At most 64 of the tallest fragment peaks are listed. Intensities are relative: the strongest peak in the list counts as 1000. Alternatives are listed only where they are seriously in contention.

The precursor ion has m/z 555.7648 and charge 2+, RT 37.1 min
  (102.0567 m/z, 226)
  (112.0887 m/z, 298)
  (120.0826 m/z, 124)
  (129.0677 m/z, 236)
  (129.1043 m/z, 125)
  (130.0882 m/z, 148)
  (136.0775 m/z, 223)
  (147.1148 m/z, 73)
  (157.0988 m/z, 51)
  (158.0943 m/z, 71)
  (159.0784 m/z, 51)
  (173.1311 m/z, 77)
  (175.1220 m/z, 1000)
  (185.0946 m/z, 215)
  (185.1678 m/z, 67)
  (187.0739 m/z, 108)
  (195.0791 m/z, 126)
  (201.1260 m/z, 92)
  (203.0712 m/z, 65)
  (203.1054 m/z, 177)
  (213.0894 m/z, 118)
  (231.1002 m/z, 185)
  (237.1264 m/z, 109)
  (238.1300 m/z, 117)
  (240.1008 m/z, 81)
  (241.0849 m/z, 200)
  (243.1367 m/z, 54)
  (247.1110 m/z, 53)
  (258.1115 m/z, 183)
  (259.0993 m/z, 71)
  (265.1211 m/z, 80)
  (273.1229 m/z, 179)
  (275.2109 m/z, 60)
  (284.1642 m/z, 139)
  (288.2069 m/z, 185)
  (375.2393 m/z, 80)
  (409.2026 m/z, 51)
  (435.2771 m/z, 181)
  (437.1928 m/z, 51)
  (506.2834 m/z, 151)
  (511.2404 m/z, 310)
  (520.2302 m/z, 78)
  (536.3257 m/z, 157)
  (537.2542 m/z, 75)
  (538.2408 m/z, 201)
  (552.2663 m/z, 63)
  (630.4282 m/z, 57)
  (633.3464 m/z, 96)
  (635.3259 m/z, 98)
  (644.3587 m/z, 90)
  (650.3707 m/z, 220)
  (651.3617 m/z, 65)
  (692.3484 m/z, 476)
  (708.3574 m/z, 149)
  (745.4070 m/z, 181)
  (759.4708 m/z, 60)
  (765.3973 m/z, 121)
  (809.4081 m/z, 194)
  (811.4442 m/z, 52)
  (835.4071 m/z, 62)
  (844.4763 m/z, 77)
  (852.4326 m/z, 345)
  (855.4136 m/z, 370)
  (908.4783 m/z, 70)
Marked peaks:
m/z 175.1220: y1
m/z 288.2069: y2
m/z 435.2771: y3
m/z 536.3257: y4
m/z 650.3707: y5
m/z 765.3973: y6
m/z 852.4326: y7
m/z 259.0993: b2
m/z 158.0943: y1-17
m/z 633.3464: y5-17
m/z 835.4071: y7-17
m/z 241.0849: b2-18
m/z 102.0567: a1
m/z 231.1002: a2
m/z 112.0887: imm(R-17)
m/z 120.0826: imm(F)
Candidate: EESDNTFLR - very high, 99%
Mods: none | Explained intensity: 37% | Backbone bonds with an ion: 7 of 8 | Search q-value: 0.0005 | Order not shown by the fragments: none

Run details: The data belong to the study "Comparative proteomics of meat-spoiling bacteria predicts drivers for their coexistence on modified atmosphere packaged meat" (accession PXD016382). Proteins were proteolysed with trypsin. Instrument: Q Exactive HF-X, HCD.